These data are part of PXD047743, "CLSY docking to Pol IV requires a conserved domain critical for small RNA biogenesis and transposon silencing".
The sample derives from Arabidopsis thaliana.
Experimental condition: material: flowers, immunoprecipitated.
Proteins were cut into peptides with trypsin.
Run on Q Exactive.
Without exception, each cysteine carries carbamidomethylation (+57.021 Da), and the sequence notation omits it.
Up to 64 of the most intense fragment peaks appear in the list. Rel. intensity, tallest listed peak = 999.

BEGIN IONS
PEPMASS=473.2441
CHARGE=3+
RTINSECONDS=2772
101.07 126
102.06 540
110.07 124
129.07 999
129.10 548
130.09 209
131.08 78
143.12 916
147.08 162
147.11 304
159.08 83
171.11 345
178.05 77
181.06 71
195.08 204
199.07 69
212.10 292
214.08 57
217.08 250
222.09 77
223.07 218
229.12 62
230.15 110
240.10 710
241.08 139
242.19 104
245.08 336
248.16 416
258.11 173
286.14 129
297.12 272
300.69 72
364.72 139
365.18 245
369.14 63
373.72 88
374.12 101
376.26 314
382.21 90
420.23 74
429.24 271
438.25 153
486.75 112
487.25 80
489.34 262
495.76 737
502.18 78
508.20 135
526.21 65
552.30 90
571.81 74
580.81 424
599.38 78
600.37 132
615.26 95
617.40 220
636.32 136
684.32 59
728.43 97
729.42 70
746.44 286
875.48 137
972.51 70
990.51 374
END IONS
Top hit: EQGLDEEQLKTK - secure
Modifications: none | Molecular formula: C59H100N16O24 | Theoretical neutral mass: 1416.7096 Da | Intensity explained: 76% | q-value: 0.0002 | Observed mass: 1416.710 Da
Peak assignments: 143.12 [int GL-CO] | 495.76 [y8²⁺] | 240.10 [b2-H2O] | 129.10 [y1-H2O] | 102.06 [a1] | 580.81 [y10²⁺] | 248.16 [y2] | 990.51 [y8] | 171.11 [int GL] | 245.08 [int DE] | 376.26 [y3] | 147.11 [y1] | 746.44 [y6] | 297.12 [b3-H2O] | 429.24 [y7-H2O²⁺] | 489.34 [y4] | 217.08 [int DE-CO] | 617.40 [y5] | 130.09 [y1-NH3] | 258.11 [b2] | 438.25 [y7²⁺] | 241.08 [b2-NH3] | 364.72 [y6-H2O²⁺] | 875.48 [y7] | 636.32 [y11-NH3²⁺] | 600.37 [y5-NH3] | 286.14 [int GLD] | 101.07 [imm. Q] | 486.75 [y8-H2O²⁺] | 230.15 [y2-H2O] | 242.19 [int LK] | 374.12 [int DEE] | 728.43 [y6-H2O] | 552.30 [y9²⁺] | 373.72 [y6²⁺] | 487.25 [y8-NH3²⁺] | 599.38 [y5-H2O] | 502.18 [int DEEQ] | 571.81 [y10-H2O²⁺] | 300.69 [y5-NH3²⁺] | 729.42 [y6-NH3] | 972.51 [y8-H2O] | 526.21 [b5-NH3] | 229.12 [int LD]